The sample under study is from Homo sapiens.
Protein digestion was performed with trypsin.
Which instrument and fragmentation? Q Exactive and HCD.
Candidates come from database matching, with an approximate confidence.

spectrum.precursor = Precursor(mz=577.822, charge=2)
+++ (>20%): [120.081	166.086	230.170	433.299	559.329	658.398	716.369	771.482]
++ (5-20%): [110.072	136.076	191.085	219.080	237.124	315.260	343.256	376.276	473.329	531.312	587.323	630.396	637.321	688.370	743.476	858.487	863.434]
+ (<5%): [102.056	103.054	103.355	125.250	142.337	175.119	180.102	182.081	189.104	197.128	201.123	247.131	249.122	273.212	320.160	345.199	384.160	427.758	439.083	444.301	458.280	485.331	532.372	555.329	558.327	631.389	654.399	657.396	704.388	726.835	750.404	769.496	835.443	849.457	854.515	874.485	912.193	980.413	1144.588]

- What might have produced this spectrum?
  [+229.1629]-ITDVIM[+15.9949]AF (prob. 99%)

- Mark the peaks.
  y1 at 166.086 | y2 at 237.124 | y3 at 384.160 | b1 at 343.256 | b2 at 444.301 | b3 at 559.329 | b4 at 658.398 | b5 at 771.482 | y3-CH4SO at 320.160 | b6-CH4SO at 854.515 | a1 at 315.260 | M[+15.9949]A-CO internal at 191.085 | M[+15.9949]A internal at 219.080 | imm F at 120.081 | cleaved tag at 230.170

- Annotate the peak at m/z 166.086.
  m/z 166.086, ion y1, the last residue (F), charge 1+.

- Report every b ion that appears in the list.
  b1, b2, b3, b4 and b5.